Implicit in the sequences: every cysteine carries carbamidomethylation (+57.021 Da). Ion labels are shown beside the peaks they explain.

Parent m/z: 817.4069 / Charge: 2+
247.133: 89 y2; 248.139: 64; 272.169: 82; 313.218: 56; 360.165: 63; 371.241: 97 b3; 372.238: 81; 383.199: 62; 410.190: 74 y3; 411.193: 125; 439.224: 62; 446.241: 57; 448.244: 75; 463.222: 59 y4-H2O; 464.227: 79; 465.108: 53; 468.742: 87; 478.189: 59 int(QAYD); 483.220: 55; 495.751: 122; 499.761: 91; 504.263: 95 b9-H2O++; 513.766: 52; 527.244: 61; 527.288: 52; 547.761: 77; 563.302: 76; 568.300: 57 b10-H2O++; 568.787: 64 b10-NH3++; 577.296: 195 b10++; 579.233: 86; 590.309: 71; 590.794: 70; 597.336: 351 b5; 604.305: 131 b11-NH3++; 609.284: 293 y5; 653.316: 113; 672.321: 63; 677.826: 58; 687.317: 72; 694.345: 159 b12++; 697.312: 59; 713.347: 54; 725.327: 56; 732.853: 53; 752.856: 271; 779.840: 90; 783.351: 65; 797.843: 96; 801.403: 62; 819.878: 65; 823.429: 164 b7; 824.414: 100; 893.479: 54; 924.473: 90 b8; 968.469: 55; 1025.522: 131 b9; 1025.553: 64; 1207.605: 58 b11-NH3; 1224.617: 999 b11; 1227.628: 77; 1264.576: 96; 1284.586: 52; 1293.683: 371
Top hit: LTRPEPETTQAYDL (prob. 0.99)
Modifications: none
Calculated monoisotopic mass: 1632.7995 Da
Bond coverage: 8 of 13
Organism: Caulobacter vibrioides
Neutral mass: 1632.799 Da
Cleavage: one end was not made by the enzyme
Order not fixed by the main ion series: L1-R3, P4-E5, P6-E7, D13-L14

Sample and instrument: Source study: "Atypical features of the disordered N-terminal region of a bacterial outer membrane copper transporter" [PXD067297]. The sample derives from Caulobacter vibrioides NA1000. Sample conditions: strain: NA1000; medium: PYE. Protease for the digest: trypsin. The instrument in this experiment was timsTOF Pro.